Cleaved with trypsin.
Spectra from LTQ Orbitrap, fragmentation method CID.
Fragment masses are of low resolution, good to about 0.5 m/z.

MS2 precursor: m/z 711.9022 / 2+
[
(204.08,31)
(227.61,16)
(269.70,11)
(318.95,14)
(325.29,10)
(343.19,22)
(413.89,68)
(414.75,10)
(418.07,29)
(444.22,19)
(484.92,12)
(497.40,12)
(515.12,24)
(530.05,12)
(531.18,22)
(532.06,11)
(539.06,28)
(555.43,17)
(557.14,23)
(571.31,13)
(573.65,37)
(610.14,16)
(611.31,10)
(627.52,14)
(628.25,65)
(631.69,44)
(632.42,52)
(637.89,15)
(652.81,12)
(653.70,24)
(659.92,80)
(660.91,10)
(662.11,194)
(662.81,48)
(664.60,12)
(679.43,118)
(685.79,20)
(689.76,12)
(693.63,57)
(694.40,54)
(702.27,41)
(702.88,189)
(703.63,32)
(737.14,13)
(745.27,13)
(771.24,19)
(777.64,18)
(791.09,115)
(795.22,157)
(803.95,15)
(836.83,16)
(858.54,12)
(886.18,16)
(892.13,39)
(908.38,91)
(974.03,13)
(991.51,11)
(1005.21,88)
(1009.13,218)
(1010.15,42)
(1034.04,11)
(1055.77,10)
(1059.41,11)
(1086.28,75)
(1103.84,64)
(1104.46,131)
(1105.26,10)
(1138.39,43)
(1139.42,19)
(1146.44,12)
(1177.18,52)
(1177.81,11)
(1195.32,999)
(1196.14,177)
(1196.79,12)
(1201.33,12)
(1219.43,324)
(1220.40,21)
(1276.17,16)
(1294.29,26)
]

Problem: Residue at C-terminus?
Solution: Lysine (K)

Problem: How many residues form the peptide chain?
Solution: Residues: 13.

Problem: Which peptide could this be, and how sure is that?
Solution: VKGETLYTLVDGK
Chance of being right: 99%

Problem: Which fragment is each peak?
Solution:
mz,ion
204.08,y2
418.07,y4
531.18,y5
795.22,y7
908.38,y8
1009.13,y9
1138.39,y10
1195.32,y11
662.11,y12^2+
413.89,b4
515.12,b5
628.25,b6
791.09,b7
892.13,b8
1005.21,b9
1104.46,b10
1219.43,b11
1086.28,b10-H2O
702.88,p-H2O^2+
414.75,b4 M+1
532.06,y5 M+1
1010.15,y9 M+1
1105.26,b10 M+1
1139.42,y10 M+1
1196.14,y11 M+1
1220.40,b11 M+1

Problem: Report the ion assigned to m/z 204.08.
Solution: Peak at m/z 204.08, assigned y2: the last 2 residues (GK), charge 1+.

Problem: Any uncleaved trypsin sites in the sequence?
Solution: 1, located after K2.